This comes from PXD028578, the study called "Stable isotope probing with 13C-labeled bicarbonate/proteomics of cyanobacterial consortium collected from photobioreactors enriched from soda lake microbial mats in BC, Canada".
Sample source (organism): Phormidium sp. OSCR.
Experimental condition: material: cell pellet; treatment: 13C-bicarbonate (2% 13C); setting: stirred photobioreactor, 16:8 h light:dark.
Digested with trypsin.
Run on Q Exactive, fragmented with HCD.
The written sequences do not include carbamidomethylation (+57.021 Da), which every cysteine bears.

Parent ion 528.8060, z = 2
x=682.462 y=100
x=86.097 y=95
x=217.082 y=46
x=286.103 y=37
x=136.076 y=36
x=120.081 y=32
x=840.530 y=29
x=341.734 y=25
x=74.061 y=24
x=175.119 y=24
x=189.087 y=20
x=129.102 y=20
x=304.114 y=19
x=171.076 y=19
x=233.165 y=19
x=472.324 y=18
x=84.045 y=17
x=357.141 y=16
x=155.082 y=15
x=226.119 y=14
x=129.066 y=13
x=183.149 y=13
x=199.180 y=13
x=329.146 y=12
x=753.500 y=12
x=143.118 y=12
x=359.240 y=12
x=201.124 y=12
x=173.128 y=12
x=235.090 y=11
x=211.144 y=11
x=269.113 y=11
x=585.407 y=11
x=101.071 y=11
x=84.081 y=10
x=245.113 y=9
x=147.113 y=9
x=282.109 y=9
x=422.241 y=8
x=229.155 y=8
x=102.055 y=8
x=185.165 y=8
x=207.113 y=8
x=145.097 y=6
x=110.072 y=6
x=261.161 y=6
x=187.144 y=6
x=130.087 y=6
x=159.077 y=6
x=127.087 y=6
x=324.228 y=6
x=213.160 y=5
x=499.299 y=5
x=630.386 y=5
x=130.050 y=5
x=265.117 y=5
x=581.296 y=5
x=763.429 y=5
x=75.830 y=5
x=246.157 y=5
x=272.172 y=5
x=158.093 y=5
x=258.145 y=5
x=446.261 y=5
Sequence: TDSAPLIIAR [0.99]
Modifications: none | Chemical formula: C46H81N13O15 | Calculated monoisotopic mass: 1055.5975 Da | Explained intensity: 54% | Cleavages seen: 8 of 9 | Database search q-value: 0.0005 | Observed mass: 1055.597 Da | Specificity: one end was not made by the enzyme | Order not shown by the fragments: T1-D2
Peak identities:
m/z 175.12: y1
m/z 246.16: y2
m/z 359.24: y3
m/z 472.32: y4
m/z 585.41: y5
m/z 682.46: y6
m/z 341.73: y6^2
m/z 753.50: y7
m/z 840.53: y8
m/z 217.08: b2
m/z 304.11: b3
m/z 158.09: y1-NH3
m/z 286.10: b3-H2O
m/z 357.14: b4-H2O
m/z 74.06: a1
m/z 189.09: a2
m/z 159.08: int. SA
m/z 183.15: int. PL-CO
m/z 211.14: int. PL
m/z 324.23: int. PLI
m/z 86.10: imm. L/I